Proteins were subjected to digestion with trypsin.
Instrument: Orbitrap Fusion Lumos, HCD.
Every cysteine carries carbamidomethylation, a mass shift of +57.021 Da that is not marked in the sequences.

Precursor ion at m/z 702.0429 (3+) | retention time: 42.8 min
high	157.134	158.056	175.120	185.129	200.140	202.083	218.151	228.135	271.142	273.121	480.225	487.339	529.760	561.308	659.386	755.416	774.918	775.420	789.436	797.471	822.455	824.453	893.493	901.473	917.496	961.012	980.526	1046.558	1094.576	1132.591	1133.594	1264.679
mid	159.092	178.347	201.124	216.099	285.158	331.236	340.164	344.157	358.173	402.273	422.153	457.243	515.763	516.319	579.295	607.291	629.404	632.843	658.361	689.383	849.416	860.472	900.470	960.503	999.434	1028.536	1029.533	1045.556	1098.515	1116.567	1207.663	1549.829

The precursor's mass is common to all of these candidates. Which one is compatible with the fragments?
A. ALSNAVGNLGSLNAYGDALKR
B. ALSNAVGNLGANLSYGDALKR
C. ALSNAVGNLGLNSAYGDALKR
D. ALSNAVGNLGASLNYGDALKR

C fits best. Looking at matched b and y ions, we get 14 for A, 13 for B, 16 for C and 13 for D.

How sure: near certain
Fragment ions: 157.134 a2 | 175.120 y1 | 185.129 b2 | 200.140 y3-NH3^2+ | 228.135 internal-AVG | 271.142 internal-VGN | 273.121 internal-SNA | 285.158 internal-NAV | 457.243 b5 | 487.339 y4 | 632.843 y12^2+ | 659.386 y6 | 689.383 y13^2+ | 774.918 y15^2+ | 775.420 y15^2+ M+1 | 822.455 y7 | 824.453 y16^2+ | 893.493 y8 | 960.503 y19^2+ | 961.012 y19^2+ M+1 | 980.526 y9 | 1094.576 y10 | 1207.663 y11 | 1264.679 y12